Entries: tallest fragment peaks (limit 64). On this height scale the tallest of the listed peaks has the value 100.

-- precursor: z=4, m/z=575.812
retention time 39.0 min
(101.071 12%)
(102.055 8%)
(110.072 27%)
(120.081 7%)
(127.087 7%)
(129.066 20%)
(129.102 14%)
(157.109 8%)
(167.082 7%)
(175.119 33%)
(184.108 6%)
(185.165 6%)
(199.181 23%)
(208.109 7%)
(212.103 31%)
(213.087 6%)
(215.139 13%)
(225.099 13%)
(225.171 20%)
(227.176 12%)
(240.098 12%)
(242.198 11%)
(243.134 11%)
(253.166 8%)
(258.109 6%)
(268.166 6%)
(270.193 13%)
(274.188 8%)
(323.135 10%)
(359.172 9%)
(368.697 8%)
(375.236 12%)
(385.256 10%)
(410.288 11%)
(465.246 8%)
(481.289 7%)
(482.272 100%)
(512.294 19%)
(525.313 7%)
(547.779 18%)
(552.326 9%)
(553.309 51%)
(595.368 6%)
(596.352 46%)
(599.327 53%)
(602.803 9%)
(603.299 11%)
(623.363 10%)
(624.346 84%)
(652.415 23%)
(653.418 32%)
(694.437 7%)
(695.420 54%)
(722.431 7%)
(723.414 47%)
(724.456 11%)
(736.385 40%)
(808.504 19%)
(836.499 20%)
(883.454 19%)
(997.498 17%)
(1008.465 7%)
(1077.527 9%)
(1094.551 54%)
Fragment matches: {"175.119": "y1 +R", "274.188": "y2 +V", "375.236": "y3 +T", "512.294": "y4 +H", "599.327": "y5 +S", "736.385": "y6 +H", "368.697": "y6²⁺", "883.454": "y7 +F", "997.498": "y8 +N", "1094.551": "y9 +P", "547.779": "y9²⁺", "270.193": "b2 +RI", "482.272": "b4 +PN[+0.9840]", "553.309": "b5 +A", "624.346": "b6 +A", "723.414": "b7 +V", "836.499": "b8 +L", "157.109": "y1-H2O", "1077.527": "y9-NH3", "602.803": "y10-H2O²⁺", "603.299": "y10-NH3²⁺", "253.166": "b2-NH3", "127.087": "b2-NH3²⁺", "465.246": "b4-NH3", "242.198": "a2", "525.313": "a5", "596.352": "a6", "695.420": "a7", "808.504": "a8", "184.108": "int. PN-CO", "199.181": "int. LL-CO", "212.103": "int. PN", "213.087": "int. PN[+0.9840]", "215.139": "int. LE-CO", "225.099": "int. HS", "227.176": "int. LL", "240.098": "int. EQ-H2O", "243.134": "int. LE", "258.109": "int. EQ", "359.172": "int. PNF", "101.071": "imm Q", "102.055": "imm E", "110.072": "imm H", "120.081": "imm F"}
Ranking: {"RIPN[+0.9840]AAVLLEQPNFHSHTVR": 0.98}
Formula: C102H162N32O29; Monoisotopic mass: 2299.2185 Da; Cleavages seen: 15 of 19; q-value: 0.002; Residues whose order the peaks leave open: R1-I2, P3-N4, L9-Q11

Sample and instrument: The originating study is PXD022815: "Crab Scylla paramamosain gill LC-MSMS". Sample organism: Scylla paramamosain. The digesting enzyme was trypsin. Spectra from Orbitrap Fusion Lumos, fragmentation method HCD.